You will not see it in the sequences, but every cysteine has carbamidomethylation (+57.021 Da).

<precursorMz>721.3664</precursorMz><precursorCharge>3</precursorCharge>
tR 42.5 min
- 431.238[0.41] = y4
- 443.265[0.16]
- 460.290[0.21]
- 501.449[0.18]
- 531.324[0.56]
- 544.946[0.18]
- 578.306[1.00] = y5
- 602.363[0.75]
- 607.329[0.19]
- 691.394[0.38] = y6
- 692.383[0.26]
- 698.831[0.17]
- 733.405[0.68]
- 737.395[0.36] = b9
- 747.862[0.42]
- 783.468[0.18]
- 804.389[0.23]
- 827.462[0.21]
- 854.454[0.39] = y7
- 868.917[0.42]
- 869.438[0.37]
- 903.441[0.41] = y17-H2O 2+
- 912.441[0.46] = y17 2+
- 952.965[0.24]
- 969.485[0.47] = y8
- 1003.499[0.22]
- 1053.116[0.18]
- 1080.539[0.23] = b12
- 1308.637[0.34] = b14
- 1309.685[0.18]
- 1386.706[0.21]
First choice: APVANAGGVLDDLDYLFGQAR (prob. 90%)
Formula: C96H148N26O31; Theoretical neutral mass: 2161.0804 Da; Taxon: Myxococcus xanthus
Probable second peptide in the scan: VEDGKEESVDVHAVLESVTQMAASVVR, charge 4, m/z 721.86; its peaks: y4 460.29, y5 531.32, y6 602.36, y7 733.41

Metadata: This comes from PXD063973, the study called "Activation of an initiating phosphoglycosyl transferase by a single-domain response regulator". Sample origin: Myxococcus xanthus DK 1622. Recorded for this sample: strain: DK1622 background; material: cells. Proteolytic enzyme: trypsin. Mass spectrometer Orbitrap Exploris 480, fragmentation HCD.